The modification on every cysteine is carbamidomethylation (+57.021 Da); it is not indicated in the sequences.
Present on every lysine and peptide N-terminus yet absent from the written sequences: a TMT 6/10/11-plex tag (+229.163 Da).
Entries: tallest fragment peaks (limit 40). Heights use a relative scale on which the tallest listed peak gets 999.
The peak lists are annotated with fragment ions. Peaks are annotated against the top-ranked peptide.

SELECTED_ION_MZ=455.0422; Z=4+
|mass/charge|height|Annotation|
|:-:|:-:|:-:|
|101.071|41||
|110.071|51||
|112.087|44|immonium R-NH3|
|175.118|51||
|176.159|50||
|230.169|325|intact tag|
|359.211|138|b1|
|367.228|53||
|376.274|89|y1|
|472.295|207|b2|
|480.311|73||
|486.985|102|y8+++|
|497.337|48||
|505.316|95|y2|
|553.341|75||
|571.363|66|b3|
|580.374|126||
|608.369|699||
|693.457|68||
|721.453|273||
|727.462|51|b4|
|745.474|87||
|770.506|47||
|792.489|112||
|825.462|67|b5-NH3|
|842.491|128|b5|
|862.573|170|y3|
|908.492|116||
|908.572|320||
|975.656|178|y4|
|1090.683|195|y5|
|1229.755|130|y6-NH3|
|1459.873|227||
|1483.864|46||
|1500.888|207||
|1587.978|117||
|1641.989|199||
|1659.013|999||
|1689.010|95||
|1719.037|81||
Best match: EIVRDIKEK (0.99)
Mods: only the fixed ones | Molecular formula: C73[13C]12H148N17[15N]3O22 | Theoretical neutral mass: 1816.1391 Da | Backbone bonds with an ion: 8 of 8 | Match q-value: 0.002 | Precursor neutral mass: 1816.140 Da | Residues whose order the peaks leave open: none

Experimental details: The sample was obtained from Nematostella vectensis. Sample conditions: material: decellularized mesoglea (extracellular matrix). Digested with trypsin. The mass spectrometer was Q Exactive.